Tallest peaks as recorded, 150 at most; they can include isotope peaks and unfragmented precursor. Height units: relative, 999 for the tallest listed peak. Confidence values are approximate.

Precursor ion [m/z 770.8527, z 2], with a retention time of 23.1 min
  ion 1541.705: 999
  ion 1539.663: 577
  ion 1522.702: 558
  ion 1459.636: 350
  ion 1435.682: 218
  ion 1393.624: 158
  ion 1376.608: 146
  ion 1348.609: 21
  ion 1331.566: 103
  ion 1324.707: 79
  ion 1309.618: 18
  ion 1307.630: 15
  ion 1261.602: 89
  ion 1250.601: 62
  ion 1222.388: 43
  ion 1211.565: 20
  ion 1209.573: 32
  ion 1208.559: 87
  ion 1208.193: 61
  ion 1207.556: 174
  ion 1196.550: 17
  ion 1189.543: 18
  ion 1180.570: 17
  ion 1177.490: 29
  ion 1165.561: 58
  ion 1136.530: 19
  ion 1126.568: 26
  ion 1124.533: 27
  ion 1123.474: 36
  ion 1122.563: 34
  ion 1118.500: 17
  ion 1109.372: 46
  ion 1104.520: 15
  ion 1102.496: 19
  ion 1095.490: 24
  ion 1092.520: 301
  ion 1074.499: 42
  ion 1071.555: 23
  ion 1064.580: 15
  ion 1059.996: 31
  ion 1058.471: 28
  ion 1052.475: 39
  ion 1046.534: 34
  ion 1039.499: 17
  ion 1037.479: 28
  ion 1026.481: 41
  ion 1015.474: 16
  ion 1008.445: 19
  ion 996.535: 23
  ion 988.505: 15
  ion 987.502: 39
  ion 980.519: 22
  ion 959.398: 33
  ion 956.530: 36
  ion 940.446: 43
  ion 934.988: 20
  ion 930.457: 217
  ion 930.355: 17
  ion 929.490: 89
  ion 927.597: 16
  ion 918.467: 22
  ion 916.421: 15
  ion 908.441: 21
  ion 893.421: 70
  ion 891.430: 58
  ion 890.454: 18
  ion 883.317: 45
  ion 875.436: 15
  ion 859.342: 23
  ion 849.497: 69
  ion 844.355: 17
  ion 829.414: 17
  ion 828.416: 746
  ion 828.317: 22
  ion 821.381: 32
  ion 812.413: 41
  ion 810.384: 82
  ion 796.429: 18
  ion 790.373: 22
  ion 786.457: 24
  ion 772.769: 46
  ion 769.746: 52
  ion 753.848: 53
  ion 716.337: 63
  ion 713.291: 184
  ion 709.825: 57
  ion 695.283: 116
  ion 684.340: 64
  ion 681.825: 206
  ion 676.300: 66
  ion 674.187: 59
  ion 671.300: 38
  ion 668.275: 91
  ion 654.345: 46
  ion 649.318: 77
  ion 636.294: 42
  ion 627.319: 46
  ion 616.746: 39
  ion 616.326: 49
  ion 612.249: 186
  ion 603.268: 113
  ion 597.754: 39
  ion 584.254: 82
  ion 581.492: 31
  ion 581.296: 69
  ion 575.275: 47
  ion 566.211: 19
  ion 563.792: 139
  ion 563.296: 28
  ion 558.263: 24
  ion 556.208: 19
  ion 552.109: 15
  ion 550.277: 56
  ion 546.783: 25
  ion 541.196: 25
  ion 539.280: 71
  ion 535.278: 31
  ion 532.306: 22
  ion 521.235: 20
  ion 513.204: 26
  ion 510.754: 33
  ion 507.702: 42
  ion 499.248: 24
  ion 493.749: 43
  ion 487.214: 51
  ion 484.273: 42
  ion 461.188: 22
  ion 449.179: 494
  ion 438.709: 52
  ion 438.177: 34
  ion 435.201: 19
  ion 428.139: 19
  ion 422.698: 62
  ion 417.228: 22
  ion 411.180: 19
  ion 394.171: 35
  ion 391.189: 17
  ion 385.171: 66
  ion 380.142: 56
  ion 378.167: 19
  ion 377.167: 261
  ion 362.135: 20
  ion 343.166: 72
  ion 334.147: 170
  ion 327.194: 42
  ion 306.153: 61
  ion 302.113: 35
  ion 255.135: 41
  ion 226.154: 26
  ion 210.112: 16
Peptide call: FWDYTPKPEPSSS
P(correct): 0.99
Mods: none | Precursor mass error: +1.7 ppm | Intensity explained: 32% | Protein: Apolipoprotein C-III (APOC3, P27917) | Position in protein: 84-96 | Protein's organism: Sus scrofa
Fragment annotation: 377.167 is y(4), 378.167 is y(4) iso1, 449.179 is b(3), 584.254 is a(4), 603.268 is y(6), 612.249 is b(4), 695.283 is b(5)-H2O, 709.825 is b(12)-NH3 2+, 713.291 is b(5), 810.384 is y(8)-H2O, 828.416 is y(8), 829.414 is y(8) iso1, 1074.499 is y(10)-H2O, 1092.520 is y(10), 1189.543 is y(11)-H2O, 1207.556 is y(11), 1208.559 is y(11) iso1, 1261.602 is b(10), 1348.609 is b(11), 1376.608 is y(12)-NH3, 1393.624 is y(12), 1435.682 is b(12)

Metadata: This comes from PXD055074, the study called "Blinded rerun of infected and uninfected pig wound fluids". Organism(s): Sus scrofa domesticus. Sample details: material: wound fluid from dressing; time: 24 hours post infection (day 1); extract: endogenous peptides (30 kDa filtrate). Proteolysis was carried out with trypsin. Acquisition instrument: timsTOF HT.